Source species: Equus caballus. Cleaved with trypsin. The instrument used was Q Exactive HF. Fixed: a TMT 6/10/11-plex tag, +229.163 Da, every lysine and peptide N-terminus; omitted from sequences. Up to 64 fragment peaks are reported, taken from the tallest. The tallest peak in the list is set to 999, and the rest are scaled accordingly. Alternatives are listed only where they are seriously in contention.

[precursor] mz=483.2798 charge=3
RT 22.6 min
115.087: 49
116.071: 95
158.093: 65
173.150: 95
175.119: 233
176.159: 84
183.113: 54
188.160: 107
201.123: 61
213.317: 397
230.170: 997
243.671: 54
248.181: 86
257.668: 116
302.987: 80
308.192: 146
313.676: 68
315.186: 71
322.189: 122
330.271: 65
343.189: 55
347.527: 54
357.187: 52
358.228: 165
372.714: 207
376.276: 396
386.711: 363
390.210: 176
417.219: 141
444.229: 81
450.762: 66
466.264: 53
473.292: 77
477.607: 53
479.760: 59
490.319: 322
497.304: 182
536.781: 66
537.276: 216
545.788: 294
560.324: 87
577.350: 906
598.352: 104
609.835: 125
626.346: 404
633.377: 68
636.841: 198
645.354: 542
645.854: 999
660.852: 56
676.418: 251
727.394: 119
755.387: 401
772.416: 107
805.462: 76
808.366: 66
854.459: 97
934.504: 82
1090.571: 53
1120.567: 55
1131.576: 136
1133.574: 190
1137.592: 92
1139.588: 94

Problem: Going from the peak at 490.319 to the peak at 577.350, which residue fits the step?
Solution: Here the gap is 87.031, a match for serine (S) with its residue mass of 87.032.

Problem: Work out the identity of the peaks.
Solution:
376.276: y1 +K
490.319: y2 +N
577.350: y3 +S
676.418: y4 +V
805.462: y5 +E
934.504: y6 +E
358.228: b1 +Q
257.668: b2(2+) +R
322.189: b3(2+) +E
772.416: b4 +E
386.711: b4(2+)
479.760: b6(2+) +VS
536.781: b7(2+) +N
473.292: y2-NH3
560.324: y3-NH3
497.304: b2-NH3
626.346: b3-NH3
313.676: b3-NH3(2+)
755.387: b4-NH3
854.459: b5-NH3
477.607: prec-NH3(3+)
230.170: tag ion

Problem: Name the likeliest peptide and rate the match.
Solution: QREEVSNK
Probability: 0.99
Next best: n/a

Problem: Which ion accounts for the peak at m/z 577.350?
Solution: Assignment for m/z 577.350: y3, i.e. the last 3 residues (SNK), charge 1+.

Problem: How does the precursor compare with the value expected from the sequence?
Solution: The theoretical m/z is 483.2805, which gives an error of -1.4 ppm.

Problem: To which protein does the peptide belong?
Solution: Protein phosphatase 1 regulatory subunit 3A (PPP1R3A, A0A5F5Q4B8), residues 245 to 252.